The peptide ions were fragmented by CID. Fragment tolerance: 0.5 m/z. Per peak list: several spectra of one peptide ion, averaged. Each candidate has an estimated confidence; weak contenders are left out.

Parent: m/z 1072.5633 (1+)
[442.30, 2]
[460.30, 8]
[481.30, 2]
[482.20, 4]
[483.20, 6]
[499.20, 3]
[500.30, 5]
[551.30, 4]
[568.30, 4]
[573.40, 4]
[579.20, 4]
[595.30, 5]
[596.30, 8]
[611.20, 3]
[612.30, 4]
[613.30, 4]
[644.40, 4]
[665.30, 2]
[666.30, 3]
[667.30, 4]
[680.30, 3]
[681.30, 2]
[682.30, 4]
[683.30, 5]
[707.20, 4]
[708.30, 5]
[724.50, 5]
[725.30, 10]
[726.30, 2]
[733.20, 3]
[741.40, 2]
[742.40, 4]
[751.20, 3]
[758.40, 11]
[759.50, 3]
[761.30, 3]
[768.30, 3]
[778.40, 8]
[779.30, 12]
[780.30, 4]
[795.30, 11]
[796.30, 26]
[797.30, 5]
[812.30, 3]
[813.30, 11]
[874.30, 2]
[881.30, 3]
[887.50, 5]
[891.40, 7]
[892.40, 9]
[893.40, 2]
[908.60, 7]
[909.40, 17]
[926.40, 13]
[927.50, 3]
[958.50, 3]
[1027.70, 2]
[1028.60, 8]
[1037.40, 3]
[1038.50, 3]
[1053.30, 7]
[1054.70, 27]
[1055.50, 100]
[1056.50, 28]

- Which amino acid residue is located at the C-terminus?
  Lysine, symbol K.

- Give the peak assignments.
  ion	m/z
y4	460.30
y7	758.40
b8	813.30
b9	926.40
b8-H2O	795.30
p-NH3	1055.50
y7 isotope	759.50
b9 isotope	927.50

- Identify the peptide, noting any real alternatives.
  NAENAIEALK
Estimated confidence: 0.99